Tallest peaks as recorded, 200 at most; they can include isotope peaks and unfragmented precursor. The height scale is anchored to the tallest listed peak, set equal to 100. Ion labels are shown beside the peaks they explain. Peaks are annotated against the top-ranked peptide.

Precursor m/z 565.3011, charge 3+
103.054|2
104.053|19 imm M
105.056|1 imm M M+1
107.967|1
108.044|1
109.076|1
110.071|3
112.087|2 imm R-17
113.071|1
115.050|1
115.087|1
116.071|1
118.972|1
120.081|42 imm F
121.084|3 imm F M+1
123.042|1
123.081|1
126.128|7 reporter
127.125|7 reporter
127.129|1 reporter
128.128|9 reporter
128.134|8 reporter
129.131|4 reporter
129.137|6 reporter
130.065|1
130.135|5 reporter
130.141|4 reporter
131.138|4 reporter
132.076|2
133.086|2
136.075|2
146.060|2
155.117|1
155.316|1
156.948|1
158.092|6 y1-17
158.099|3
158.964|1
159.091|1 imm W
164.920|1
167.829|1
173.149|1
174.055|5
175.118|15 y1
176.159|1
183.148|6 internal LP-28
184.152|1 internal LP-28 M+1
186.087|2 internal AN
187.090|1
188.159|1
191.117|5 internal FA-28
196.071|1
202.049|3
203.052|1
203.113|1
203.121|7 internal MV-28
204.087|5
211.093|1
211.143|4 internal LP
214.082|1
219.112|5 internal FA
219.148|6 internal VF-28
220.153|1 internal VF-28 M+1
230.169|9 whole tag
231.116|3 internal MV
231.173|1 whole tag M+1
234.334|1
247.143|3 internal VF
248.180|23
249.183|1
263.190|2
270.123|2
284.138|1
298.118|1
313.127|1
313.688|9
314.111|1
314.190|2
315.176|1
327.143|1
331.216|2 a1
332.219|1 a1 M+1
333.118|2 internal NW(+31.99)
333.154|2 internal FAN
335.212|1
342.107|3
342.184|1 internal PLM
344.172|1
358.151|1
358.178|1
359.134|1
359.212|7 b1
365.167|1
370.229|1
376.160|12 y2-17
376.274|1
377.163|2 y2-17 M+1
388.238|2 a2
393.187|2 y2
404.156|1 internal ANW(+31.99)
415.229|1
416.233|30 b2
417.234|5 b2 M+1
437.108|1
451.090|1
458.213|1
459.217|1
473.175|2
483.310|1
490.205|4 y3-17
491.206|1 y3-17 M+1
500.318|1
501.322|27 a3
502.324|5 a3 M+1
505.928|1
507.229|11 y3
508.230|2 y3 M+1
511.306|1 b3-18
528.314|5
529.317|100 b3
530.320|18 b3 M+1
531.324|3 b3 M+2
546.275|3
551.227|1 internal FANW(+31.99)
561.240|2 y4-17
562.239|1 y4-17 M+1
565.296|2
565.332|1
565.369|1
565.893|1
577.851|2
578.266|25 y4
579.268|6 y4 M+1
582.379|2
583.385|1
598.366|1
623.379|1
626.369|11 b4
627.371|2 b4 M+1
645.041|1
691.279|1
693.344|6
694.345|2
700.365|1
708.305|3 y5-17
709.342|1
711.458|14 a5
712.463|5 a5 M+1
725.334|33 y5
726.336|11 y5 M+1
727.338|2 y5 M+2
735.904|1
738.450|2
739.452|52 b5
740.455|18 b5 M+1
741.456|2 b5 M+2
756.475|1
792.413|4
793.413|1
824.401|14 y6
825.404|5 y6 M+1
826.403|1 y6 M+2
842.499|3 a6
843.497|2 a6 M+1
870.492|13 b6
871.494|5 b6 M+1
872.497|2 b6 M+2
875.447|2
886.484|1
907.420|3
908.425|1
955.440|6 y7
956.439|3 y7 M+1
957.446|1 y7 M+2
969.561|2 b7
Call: (+229.16)-EGLPLMVFANW(+31.99)R 90%
Molecular formula: C75[13C]4H121N18[15N]O20S
Precursor error: -2.7 ppm
Explained intensity: 82%
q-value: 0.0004
Source protein: Acetyl-CoA carboxylase 1 (Acaca, Q5SWU9)
Protein positions: 2035-2046
Protein's organism: Mus musculus
Precursor neutral mass: 1692.881 Da
Order taken from the database: none

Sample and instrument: Organism of origin: Mus musculus. Protein cleavage by trypsin. The fragmentation method was HCD, and the measurements were made on Q Exactive Plus.